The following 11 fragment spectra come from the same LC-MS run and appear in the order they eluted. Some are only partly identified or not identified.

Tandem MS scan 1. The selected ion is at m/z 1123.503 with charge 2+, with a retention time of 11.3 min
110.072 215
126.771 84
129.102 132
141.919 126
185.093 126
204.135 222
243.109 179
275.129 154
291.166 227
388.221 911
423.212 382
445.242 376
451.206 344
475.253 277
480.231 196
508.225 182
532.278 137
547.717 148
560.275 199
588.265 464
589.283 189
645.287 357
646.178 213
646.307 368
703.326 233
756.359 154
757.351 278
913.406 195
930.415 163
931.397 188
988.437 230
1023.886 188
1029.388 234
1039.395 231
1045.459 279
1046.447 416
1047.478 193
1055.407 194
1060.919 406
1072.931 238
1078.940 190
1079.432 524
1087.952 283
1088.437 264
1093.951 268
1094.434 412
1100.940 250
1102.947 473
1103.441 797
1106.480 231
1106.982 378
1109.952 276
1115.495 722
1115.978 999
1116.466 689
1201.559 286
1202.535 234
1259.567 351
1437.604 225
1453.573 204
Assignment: GGQAHH[Carbamidomethyl]GTQNPSQDQGNSPSGK (35%); alternatively GGQAH[Carbamidomethyl]HGTQNPSQDQGNSPSGK (25%)
The doubt is over which residue is modified.
Explained peaks, taking the likeliest candidate: y2 (204.135); y3 (291.166); y4 (388.221); y5 (475.253); y7 (646.307); y12 (1201.559); b3 (243.109); b5 (451.206); b6 (645.287); b10 (1045.459); y1-H2O (129.102); y8-H2O (756.359); y8-NH3 (757.351); b9-H2O (913.406); a5 (423.212); immonium H (110.072)

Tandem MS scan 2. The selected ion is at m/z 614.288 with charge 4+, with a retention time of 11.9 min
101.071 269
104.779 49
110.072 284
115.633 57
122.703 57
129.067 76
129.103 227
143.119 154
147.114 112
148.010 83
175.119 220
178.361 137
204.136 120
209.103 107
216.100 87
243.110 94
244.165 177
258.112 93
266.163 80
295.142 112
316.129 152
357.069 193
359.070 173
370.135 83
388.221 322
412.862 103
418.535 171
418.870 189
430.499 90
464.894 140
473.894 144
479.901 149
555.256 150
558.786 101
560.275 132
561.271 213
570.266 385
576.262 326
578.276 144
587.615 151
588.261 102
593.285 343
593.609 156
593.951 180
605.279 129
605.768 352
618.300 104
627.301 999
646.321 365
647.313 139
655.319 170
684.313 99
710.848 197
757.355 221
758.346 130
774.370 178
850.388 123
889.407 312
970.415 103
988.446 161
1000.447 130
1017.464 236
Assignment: HKGGQAHHGTQNPSQDQGNSPSGK (90%)
Matched intensity: 43% | Peptide ends: one end was not made by the enzyme
Explained peaks: y1 (147.114); y2 (204.136); y4 (388.221); y7 (646.321); y8 (774.370); y9 (889.407); y10 (1017.464); b2 (266.163); b12++ (627.301); b12+++ (418.535); b14+++ (479.901); y1-H2O (129.103); y8-NH3 (757.355); y10-NH3 (1000.447); b11-H2O++ (561.271); b12-H2O++ (618.300); int GGQ (243.110); immonium Q (101.071); immonium H (110.072); b12+++ isotope (418.870)

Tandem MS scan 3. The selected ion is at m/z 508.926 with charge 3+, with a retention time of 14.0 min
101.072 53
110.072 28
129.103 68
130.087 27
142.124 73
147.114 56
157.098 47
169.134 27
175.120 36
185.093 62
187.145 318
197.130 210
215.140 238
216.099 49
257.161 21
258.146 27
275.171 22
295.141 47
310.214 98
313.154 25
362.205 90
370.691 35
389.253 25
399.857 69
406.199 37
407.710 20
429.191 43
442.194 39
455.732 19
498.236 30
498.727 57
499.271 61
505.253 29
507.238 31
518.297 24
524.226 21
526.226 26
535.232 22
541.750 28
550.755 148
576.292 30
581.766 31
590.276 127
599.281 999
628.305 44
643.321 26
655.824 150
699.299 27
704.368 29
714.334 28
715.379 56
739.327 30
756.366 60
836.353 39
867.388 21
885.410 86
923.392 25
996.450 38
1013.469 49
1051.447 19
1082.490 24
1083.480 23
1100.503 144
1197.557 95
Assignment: ITIPSQEQEHSQK (99%)
Matched intensity: 82% | Peptide ends: one end was not made by the enzyme
Explained peaks: y1 (147.114); y2 (275.171); y3 (362.205); y5 (628.305); y6 (756.366); y7 (885.410); y8 (1013.469); y8++ (507.238); y9 (1100.503); y9++ (550.755); y10 (1197.557); y10++ (599.281); y10+++ (399.857); y11++ (655.824); b2 (215.140); y1-H2O (129.103); y1-NH3 (130.087); y2-H2O (257.161); y2-NH3 (258.146); y8-NH3 (996.450); y8-H2O++ (498.236); y8-NH3++ (498.727); y9-H2O (1082.490); y9-NH3 (1083.480); y9-H2O++ (541.750); y10-H2O++ (590.276); b2-H2O (197.130); b3-H2O (310.214); a2 (187.145); int PS-CO (157.098); int PS (185.093); int SQ (216.099); int PSQ-H2O (295.141); int PSQ (313.154); int PSQE (442.194); int PSQEQE (699.299); immonium Q (101.072); immonium H (110.072)

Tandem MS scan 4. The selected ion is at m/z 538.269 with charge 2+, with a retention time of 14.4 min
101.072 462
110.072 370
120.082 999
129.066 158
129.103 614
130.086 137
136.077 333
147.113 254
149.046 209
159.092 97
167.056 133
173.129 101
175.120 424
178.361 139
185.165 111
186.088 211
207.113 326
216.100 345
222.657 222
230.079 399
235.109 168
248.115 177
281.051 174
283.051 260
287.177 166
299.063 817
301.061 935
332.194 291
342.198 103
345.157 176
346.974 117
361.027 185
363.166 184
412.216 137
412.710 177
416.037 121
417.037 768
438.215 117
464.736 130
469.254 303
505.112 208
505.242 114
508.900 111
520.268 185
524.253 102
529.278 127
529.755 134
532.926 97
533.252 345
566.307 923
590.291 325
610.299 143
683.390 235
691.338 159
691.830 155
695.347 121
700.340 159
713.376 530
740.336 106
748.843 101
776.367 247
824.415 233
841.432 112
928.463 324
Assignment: FSQFPHGQK (99%)
Matched intensity: 41% | Peptide ends: one end was not made by the enzyme
Explained peaks: y1 (147.113); y3 (332.194); y4 (469.254); y5 (566.307); y6 (713.376); y7 (841.432); y8 (928.463); y8++ (464.736); b2 (235.109); b3 (363.166); y1-H2O (129.103); y1-NH3 (130.086); y7-NH3 (824.415); y7-NH3++ (412.710); b3-H2O (345.157); a2 (207.113); precursor-NH3++ (529.755); immonium Q (101.072); immonium H (110.072); immonium F (120.082)

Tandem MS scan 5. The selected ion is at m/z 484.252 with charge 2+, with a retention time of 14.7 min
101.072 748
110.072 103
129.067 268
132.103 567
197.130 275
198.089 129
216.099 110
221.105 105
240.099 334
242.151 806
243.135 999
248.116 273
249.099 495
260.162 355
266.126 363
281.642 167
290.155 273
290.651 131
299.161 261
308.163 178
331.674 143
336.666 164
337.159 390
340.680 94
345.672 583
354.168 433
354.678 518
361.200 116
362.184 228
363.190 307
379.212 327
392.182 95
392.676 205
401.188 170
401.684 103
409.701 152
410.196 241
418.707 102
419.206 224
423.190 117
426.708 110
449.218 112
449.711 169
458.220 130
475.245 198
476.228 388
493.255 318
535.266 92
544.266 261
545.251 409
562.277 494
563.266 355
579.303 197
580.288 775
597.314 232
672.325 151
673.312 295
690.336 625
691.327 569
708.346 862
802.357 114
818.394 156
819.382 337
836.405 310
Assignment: QHLGGSQQL (99%)
Matched intensity: 67% | Peptide ends: one end was not made by the enzyme
Explained peaks: y1 (132.103); y2 (260.162); b2 (266.126); b3 (379.212); b5 (493.255); b6 (580.288); b6++ (290.651); b7 (708.346); b7++ (354.678); b8 (836.405); b8++ (418.707); y2-H2O (242.151); y2-NH3 (243.135); b2-H2O (248.116); b2-NH3 (249.099); b3-H2O (361.200); b3-NH3 (362.184); b4-NH3 (419.206); b5-NH3 (476.228); b6-H2O (562.277); b6-NH3 (563.266); b6-H2O++ (281.642); b7-H2O (690.336); b7-NH3 (691.327); b7-H2O++ (345.672); b8-H2O (818.394); b8-NH3 (819.382); b8-H2O++ (409.701); b8-NH3++ (410.196); a1 (101.072); int SQ-H2O (198.089); int SQ (216.099); immonium H (110.072)

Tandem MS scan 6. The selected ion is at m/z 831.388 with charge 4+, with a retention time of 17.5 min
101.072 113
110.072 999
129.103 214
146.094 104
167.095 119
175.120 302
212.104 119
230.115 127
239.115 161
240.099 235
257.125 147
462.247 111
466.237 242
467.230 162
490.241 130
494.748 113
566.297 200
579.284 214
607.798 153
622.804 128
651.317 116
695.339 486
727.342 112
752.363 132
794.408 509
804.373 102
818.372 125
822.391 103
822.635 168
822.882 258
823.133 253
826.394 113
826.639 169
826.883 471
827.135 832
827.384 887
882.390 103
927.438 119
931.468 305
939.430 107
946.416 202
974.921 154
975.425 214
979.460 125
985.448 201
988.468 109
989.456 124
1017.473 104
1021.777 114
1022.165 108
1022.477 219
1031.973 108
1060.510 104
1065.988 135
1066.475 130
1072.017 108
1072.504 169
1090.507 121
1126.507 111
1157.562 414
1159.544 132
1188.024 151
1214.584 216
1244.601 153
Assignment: none found

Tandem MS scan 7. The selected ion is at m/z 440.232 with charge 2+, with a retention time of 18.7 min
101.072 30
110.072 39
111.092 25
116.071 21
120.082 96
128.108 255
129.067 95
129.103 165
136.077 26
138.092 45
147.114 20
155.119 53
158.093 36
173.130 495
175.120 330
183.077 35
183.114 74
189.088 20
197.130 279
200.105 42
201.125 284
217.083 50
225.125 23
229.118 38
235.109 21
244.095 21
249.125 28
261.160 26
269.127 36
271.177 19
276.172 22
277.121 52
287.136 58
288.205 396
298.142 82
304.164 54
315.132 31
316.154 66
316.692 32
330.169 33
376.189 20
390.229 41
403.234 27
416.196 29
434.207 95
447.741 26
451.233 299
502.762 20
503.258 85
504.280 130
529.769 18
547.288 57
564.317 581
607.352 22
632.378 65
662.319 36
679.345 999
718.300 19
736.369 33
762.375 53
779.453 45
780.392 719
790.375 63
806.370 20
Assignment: VTDIFER (99%)
Matched intensity: 66% | Peptide ends: one end was not made by the enzyme
Explained peaks: y1 (175.120); y2 (304.164); y3 (451.233); y4 (564.317); y5 (679.345); y6 (780.392); b2 (201.125); b3 (316.154); y1-NH3 (158.093); y2-NH3 (287.136); y3-NH3 (434.207); y4-NH3 (547.288); y5-NH3 (662.319); b2-H2O (183.114); b3-H2O (298.142); a2 (173.130); int TD-CO (189.088); int TD (217.083); int DI (229.118); int FE-CO (249.125); int IF (261.160); int FE (277.121); int TDI (330.169); int DIF (376.189); immonium F (120.082)

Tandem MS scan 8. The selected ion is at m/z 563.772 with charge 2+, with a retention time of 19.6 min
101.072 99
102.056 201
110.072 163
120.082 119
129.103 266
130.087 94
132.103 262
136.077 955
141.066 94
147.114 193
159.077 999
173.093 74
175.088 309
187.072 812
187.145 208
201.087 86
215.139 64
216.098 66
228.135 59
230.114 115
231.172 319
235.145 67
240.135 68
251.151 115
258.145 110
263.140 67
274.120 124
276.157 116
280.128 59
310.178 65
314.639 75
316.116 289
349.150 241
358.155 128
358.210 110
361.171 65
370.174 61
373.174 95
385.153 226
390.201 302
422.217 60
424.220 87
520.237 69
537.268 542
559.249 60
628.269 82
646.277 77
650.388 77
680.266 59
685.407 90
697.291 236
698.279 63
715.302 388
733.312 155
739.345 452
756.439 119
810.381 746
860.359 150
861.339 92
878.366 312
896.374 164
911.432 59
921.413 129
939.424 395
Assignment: TQGGSQSSYVL (99%)
Matched intensity: 24% | Peptide ends: one end was not made by the enzyme
Explained peaks: y1 (132.103); y2 (231.172); b2 (230.114); b6 (559.249); b7 (646.277); b8 (733.312); b9 (896.374); b7-H2O (628.269); b8-H2O (715.302); b9-H2O (878.366); immonium Q (101.072); immonium Y (136.077)

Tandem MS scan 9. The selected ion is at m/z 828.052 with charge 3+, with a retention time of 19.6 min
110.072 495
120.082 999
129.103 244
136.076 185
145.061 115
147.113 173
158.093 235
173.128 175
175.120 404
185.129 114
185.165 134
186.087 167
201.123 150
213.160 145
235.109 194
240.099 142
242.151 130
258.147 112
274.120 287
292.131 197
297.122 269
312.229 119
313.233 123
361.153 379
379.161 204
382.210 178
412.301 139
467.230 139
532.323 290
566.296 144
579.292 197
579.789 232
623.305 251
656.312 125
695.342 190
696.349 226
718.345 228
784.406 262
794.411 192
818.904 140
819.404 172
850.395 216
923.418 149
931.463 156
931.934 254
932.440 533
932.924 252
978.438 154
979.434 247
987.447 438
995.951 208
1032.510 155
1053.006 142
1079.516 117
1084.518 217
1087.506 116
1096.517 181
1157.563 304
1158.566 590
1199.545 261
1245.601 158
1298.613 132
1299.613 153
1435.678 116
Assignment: GSFSIQYTYHVDANDHDQSR[Methyl]K (85%)
Matched intensity: 56%
Explained peaks: y1 (147.113); y4 (532.323); y6 (784.406); y9 (1084.518); y10 (1199.545); y11 (1298.613); y12 (1435.678); y12++ (718.345); y14++ (850.395); y15++ (931.934); y16++ (995.951); b2 (145.061); b3 (292.131); b4 (379.161); y1-H2O (129.103); y4-NH3++ (258.147); y15-NH3++ (923.418); y16-NH3++ (987.447); y18-NH3++ (1087.506); b3-H2O (274.120); b4-H2O (361.153); int AN-CO (158.093); int SI-CO (173.128); int AN (186.087); int SI (201.123); int SF (235.109); int IQ (242.151); immonium H (110.072); immonium F (120.082); immonium Y (136.076); y15++ isotope (932.440); y11 isotope (1299.613)

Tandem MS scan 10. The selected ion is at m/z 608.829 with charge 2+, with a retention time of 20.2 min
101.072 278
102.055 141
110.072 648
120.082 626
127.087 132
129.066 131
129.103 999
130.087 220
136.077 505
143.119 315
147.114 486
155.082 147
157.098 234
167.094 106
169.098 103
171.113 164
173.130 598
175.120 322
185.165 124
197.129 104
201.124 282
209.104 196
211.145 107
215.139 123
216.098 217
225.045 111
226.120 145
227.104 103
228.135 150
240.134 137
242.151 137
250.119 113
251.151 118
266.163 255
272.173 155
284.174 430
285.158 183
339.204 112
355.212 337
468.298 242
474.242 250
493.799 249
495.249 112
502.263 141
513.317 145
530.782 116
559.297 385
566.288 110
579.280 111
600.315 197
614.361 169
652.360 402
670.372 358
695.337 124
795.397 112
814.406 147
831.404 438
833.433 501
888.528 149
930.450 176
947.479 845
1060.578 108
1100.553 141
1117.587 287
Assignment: VGINYW[Oxidation]LAHK (90%)
Matched intensity: 55%
Explained peaks: y1 (147.114); y2 (284.174); y3 (355.212); y4 (468.298); y5 (670.372); y6 (833.433); y7 (947.479); y7++ (474.242); y8 (1060.578); y8++ (530.782); y9 (1117.587); y9++ (559.297); b2 (157.098); y1-NH3 (130.087); y2-H2O (266.163); y7-NH3 (930.450); y9-NH3 (1100.553); a2 (129.103); precursor-NH3++ (600.315); int GI-CO (143.119); int GI (171.113); int AH (209.104); int IN (228.135); int GIN (285.158); immonium H (110.072); immonium Y (136.077)

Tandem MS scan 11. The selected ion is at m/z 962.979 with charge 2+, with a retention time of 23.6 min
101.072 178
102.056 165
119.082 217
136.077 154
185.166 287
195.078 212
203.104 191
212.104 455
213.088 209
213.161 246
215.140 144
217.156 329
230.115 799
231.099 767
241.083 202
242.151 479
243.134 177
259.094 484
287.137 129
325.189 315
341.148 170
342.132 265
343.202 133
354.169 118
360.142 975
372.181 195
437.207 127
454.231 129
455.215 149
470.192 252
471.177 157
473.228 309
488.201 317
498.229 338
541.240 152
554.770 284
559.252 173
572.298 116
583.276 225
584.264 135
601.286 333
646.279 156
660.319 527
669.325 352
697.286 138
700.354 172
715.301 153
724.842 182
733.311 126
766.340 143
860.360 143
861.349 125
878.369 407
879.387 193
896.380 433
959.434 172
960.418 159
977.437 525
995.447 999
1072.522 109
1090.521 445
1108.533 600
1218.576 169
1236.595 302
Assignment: TQGGSQSSYVLQTEELVV (99%)
Matched intensity: 55% | Peptide ends: one end was not made by the enzyme
Explained peaks: y2 (217.156); b2 (230.115); b3 (287.137); b6 (559.252); b7 (646.279); b8 (733.311); b9 (896.380); b10 (995.447); b11 (1108.533); b12 (1236.595); b2-H2O (212.104); b2-NH3 (213.088); b6-H2O (541.240); b8-H2O (715.301); b9-H2O (878.369); b10-H2O (977.437); b11-H2O (1090.521); b12-H2O (1218.576); int LQT-H2O (325.189); int TEE-H2O (342.132); int LQT (343.202); int EEL-H2O (354.169); int TEE (360.142); int EEL (372.181); int SSYV (437.207); int TEEL (473.228); int QTEE (488.201); immonium Q (101.072); immonium E (102.056); immonium Y (136.077)

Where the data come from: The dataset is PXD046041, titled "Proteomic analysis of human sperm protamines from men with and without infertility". The sample comes from Homo sapiens. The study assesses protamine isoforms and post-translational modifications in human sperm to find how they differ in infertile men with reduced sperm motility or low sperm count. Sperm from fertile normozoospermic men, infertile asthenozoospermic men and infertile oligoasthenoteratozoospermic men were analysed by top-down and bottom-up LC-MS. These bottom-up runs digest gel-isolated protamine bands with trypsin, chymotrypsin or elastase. Recorded for this sample: material: sperm; extract: acid-extracted protamines, gel bands of protamine 1 and 2. The proteins underwent trypsin digestion. MS/MS acquired on Orbitrap Fusion Lumos.